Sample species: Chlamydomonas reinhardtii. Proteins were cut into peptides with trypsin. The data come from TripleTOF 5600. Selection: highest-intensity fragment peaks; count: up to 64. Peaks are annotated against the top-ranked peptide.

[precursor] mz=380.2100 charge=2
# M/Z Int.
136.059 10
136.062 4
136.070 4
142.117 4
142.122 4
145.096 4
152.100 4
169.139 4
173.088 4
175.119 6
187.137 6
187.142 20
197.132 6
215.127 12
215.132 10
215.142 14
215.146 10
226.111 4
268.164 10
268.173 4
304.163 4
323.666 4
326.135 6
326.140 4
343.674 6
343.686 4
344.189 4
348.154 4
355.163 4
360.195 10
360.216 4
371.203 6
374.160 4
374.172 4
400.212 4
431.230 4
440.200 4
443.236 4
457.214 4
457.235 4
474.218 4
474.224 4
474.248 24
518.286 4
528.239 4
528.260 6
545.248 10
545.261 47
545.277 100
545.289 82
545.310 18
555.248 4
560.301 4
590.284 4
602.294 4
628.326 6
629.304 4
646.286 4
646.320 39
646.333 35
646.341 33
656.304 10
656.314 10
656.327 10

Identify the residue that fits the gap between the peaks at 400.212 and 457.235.
Gap 57.023: glycine (G), residue mass 57.021.

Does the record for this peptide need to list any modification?
Modifications to report: none.

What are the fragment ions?
y1 +R 175.119
y3 +GQ 360.195
y4 +N 474.248
y5 +A 545.277
y6 +T 646.333
y6^2 323.666
b2 +LT 215.142
b4 +AN 400.212
b5 +G 457.235
y4-NH3 457.214
y5-NH3 528.260
y6-H2O 628.326
y6-NH3 629.304
b2-H2O 197.132
b3-H2O 268.164
a2 187.142
precursor-H2O^2 371.203

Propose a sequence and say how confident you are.
LTANGQR
Match probability: 99%
Alternatives: n/a

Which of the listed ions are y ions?
y1, y3, y4, y5 and y6.

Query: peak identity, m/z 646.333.
It is y6 at m/z 646.333: the last 6 residues (TANGQR), charge 1+.

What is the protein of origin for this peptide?
Small ribosomal subunit protein eS19 (CHLRE_02g106600v5, A8I403), residues 127 to 133.

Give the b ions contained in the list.
b2, b4 and b5.